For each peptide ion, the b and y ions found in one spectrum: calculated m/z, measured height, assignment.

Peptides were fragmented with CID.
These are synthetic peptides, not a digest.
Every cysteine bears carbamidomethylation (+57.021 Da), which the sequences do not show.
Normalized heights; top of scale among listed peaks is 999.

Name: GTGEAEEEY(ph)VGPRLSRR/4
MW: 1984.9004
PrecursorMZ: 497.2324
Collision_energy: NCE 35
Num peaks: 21
159.076 20 b2
216.098 10 b3
281.175 20 y7^3
314.198 50 y8^3
345.140 10 b4
392.749 20 y6^2
395.208 20 y9^3
421.259 70 y7^2
438.222 40 y10^3
470.794 60 y8^2
481.236 20 y11^3
524.251 40 y12^3
547.930 180 y13^3
590.944 20 y14^3
592.308 60 y9^2
604.604 30 b16^3
609.951 999 y15^3
656.830 40 y10^2
721.351 50 y11^2
785.872 20 y12^2
821.391 40 y13^2

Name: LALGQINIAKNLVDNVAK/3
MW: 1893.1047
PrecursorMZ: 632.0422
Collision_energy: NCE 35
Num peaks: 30
185.128 40 b2
218.150 20 y2
298.213 40 b3
317.218 40 y3
355.234 10 b4
483.293 30 b5
500.793 100 y9^2
536.311 140 y10^2
546.288 20 y5
568.843 20 b11^2
592.854 50 y11^2
596.377 60 b6
645.357 20 y6
649.875 110 y12^2
674.919 20 b13^2
706.417 140 y13^2
710.420 60 b7
732.433 20 b14^2
758.441 140 y7
770.446 40 y14^2
789.454 50 b15^2
798.957 969 y15^2
823.504 70 b8
838.988 10 b16^2
855.499 999 y16^2
874.507 10 b17^2
891.018 110 y17^2
894.541 40 b9
1000.579 30 y9
1071.616 20 y10

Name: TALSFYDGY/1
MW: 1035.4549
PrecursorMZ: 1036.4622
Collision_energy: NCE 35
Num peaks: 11
354.130 50 y3
373.208 40 b4
517.193 240 y4
520.277 220 b5
664.261 390 y5
683.340 460 b6
751.293 420 y6
798.367 999 b7
855.388 380 b8
864.377 579 y7
935.415 10 y8

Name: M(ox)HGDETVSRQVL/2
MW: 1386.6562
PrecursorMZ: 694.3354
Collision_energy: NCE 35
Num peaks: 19
285.102 60 b2
342.123 20 b3
401.743 20 y7^2
457.150 50 b4
515.330 50 y4
523.777 10 y9^2
579.254 529 b10^2
586.193 60 b5
602.362 160 y5
620.818 80 y11^2
628.788 999 b11^2
701.430 30 y6
786.309 70 b7
802.478 50 y7
873.341 10 b8
931.521 80 y8
1029.442 60 b9
1046.548 40 y9
1103.569 250 y10

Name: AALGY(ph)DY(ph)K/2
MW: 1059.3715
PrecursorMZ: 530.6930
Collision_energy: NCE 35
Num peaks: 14
256.166 70 b3
313.187 60 b4
374.603 50 y4^2
390.142 170 y2
403.114 20 y5^2
459.656 999 y6^2
495.174 100 y7^2
505.169 70 y3
556.217 20 b5
671.244 100 b6
748.199 70 y4
805.221 529 y5
914.273 30 b7
918.305 140 y6

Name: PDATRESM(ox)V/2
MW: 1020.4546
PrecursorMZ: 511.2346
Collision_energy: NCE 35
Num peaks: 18
213.087 285 b2
265.122 61 y2
284.124 102 b3
335.661 41 b6^2
352.154 61 y3
379.177 61 b7^2
385.172 41 b4
452.695 999 b8^2
462.708 102 y8^2
481.196 41 y4
541.273 102 b5
637.297 102 y5
670.315 163 b6
738.345 184 y6
757.348 122 b7
809.382 510 y7
904.383 41 b8
924.409 245 y8

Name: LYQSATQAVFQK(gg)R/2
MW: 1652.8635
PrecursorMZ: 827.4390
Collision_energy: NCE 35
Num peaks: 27
277.155 30 b2
405.213 60 b3
417.257 200 y2
431.748 10 y6^2
492.245 30 b4
545.315 400 y3
546.301 100 y8^2
563.282 70 b5
581.820 10 y9^2
625.336 50 y10^2
664.330 50 b6
689.365 140 y11^2
692.384 999 y4
770.897 430 y12^2
791.452 440 y5
792.389 280 b7
862.489 470 y6
863.426 330 b8
962.494 220 b9
990.548 250 y7
1091.596 529 y8
1109.563 70 b10
1162.633 130 y9
1237.621 50 b11
1249.665 280 y10
1377.723 30 y11
1479.759 90 b12

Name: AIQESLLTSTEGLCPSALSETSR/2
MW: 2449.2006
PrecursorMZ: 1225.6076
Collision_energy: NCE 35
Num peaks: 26
363.199 10 y3
492.241 20 y4
579.273 100 y5
642.346 30 b6
692.357 90 y6
755.430 60 b7
763.394 40 y7
850.427 20 y8
856.477 90 b8
943.509 20 b9
947.479 999 y9
1107.510 989 y10
1133.547 30 y21^2
1173.600 50 b11
1230.621 30 b12
1277.615 410 y12
1343.705 330 b13
1406.658 150 y13
1503.736 280 b14
1507.706 130 y14
1594.738 150 y15
1687.821 20 b16
1695.785 130 y16
1758.858 20 b17
1808.870 40 y17
1871.942 50 b18

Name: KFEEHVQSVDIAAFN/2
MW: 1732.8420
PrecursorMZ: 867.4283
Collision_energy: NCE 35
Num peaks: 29
280.129 30 y2
351.166 20 y3
405.213 20 b3
422.203 30 y4
534.256 20 b4
535.287 40 y5
600.804 40 y11^2
650.314 50 y6
656.830 60 b11^2
671.315 70 b5
692.349 240 b12^2
727.867 709 b13^2
729.847 20 y13^2
749.383 10 y7
770.383 160 b6
801.402 999 b14^2
803.381 50 y14^2
836.415 40 y8
898.442 120 b7
964.473 50 y9
985.474 30 b8
1063.542 10 y10
1084.542 200 b9
1199.569 110 b10
1200.601 60 y11
1312.653 200 b11
1329.643 20 y12
1383.690 120 b12
1454.727 90 b13

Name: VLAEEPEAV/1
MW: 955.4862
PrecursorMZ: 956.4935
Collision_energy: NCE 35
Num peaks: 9
415.219 689 y4
542.282 190 b5
544.261 70 y5
639.335 50 b6
673.304 40 y6
744.341 100 y7
768.377 220 b7
839.415 999 b8
857.425 40 y8

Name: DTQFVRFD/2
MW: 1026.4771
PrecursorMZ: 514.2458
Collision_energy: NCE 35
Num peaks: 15
217.082 90 b2
281.113 330 y2
345.140 130 b3
374.193 50 b6^2
406.208 569 y6^2
437.214 939 y3
447.727 170 b7^2
456.732 110 y7^2
492.209 799 b4
536.283 639 y4
591.277 430 b5
683.351 999 y5
747.378 500 b6
811.410 240 y6
894.447 110 b7